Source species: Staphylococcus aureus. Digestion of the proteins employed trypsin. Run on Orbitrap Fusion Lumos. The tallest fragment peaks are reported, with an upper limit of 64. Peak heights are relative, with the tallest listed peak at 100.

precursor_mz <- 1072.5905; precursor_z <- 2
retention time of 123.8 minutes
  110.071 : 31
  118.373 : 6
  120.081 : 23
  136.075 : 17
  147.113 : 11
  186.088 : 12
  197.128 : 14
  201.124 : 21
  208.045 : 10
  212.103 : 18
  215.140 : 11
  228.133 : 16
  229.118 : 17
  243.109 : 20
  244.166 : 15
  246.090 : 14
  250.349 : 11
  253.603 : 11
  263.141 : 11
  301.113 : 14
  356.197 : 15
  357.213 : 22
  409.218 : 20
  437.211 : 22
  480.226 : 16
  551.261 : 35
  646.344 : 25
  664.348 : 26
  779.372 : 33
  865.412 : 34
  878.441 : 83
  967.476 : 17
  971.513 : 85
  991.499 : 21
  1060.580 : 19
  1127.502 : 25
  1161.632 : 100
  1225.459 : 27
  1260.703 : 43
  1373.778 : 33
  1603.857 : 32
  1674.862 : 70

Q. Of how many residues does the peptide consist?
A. It contains 21 residues.

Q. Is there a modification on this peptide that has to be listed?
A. No, nothing to report.

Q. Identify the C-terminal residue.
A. Lysine (K)

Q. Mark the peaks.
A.
  147.113 y1 +K
  244.166 y2 +P
  646.344 y6
  1060.580 y10
  1161.632 y11 +T
  1260.703 y12 +V
  1373.778 y13 +L
  1603.857 y15 +DD
  1674.862 y16 +A
  201.124 b2 +LS
  357.213 b4 +VG

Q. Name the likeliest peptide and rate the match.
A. LSVGIADDLVTSTLLATETPK [firm]

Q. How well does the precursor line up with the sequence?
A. The mass error is +1.9 ppm, as the calculated m/z is 1072.5885.

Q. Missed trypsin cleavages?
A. Missed cleavages: none.